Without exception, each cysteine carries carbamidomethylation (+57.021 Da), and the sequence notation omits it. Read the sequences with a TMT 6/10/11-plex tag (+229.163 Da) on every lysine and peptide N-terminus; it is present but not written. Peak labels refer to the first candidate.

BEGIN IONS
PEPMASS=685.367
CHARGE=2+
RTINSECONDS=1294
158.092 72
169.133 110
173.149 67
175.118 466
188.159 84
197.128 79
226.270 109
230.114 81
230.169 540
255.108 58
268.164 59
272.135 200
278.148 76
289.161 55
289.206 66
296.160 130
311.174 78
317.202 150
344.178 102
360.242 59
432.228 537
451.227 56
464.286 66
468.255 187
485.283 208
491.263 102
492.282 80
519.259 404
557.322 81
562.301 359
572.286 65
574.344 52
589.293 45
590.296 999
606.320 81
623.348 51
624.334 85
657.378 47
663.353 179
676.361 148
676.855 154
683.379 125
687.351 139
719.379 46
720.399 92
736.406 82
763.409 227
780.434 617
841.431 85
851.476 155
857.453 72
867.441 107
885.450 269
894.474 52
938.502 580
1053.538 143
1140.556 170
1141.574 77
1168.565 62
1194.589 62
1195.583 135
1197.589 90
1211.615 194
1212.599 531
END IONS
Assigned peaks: 590.30 -> b4 | 780.43 -> y7 | 938.50 -> y9 | 230.17 -> tag ion | 432.23 -> b2 | 175.12 -> y1 | 519.26 -> b3 | 562.30 -> a4 | 885.45 -> b7 | 763.41 -> y7-NH3 | 485.28 -> y4 | 272.14 -> y2-NH3 | 468.26 -> y4-NH3 | 851.48 -> y8 | 676.86 -> precursor-NH3++ | 317.20 -> b1 | 676.36 -> precursor-H2O++ | 1053.54 -> y10 | 687.35 -> b5 | 296.16 -> PPT internal | 683.38 -> y6 | 169.13 -> PV-CO internal | 867.44 -> b7-H2O | 491.26 -> a3 | 606.32 -> PPTPVN internal | 492.28 -> PPTPV internal | 197.13 -> PV internal | 278.15 -> PPT-H2O internal | 158.09 -> y1-NH3 | 857.45 -> a7 | 289.21 -> a1 | 572.29 -> b4-H2O | 289.16 -> y2
Sequence: SDSAPPTPVNR
Assignment confidence: 0.99
Theoretical neutral mass: 1368.7200 Da; Explained intensity: 72%; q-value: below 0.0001; Taxon: Homo sapiens; Order not shown by the fragments: P6-T7, P8-V9

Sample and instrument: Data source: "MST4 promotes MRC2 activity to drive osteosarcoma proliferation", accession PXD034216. The sample material stems from Homo sapiens. Sample conditions: strain: SaOS-2; material: osteosarcoma cells; tmt mix: MST4 overexpression and empty vector control, three replicates each. The protease here was trypsin. Spectra were acquired by HCD fragmentation; the instrument was Orbitrap Fusion.